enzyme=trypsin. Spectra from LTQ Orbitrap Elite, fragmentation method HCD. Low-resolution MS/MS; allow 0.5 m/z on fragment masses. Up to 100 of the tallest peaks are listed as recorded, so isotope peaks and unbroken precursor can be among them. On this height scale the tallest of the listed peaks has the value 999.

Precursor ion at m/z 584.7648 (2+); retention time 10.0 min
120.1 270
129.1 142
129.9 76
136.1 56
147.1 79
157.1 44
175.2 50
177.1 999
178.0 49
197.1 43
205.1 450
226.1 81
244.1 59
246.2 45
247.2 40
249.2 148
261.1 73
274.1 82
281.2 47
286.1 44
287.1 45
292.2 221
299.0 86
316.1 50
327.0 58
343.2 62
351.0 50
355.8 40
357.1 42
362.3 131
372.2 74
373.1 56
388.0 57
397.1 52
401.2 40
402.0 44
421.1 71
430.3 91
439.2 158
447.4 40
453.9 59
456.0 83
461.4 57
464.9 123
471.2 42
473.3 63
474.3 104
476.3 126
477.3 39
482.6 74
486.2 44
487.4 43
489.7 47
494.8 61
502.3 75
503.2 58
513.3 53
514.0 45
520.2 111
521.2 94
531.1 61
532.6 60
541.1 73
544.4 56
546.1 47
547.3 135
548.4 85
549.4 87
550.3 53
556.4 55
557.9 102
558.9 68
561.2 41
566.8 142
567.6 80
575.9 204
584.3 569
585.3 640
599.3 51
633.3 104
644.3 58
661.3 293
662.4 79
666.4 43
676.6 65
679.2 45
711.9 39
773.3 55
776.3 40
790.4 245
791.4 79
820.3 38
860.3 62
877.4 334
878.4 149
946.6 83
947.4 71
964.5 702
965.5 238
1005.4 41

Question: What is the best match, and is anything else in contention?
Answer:
* GFSSENANTNK: 99%

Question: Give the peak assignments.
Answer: immonium F = 120.1; y1-H2O = 129.1; y1 = 147.1; a2 = 177.1; b2 = 205.1; y2-NH3 = 244.1; y2 = 261.1; b3-H2O = 274.1; b3 = 292.2; y3 = 362.3; y8^2 = 439.2; y4 = 476.3; y4 isotope = 477.3; y5 = 547.3; p-H2O^2 = 575.9; y6-NH3 = 644.3; y6 = 661.3; y6 isotope = 662.4; y7 = 790.4; y7 isotope = 791.4; y8 = 877.4; y8 isotope = 878.4; y9 = 964.5; y9 isotope = 965.5; b10-NH3 = 1005.4

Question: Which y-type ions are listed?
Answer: y1, y2, y3, y4, y5, y6, y7, y8 and y9.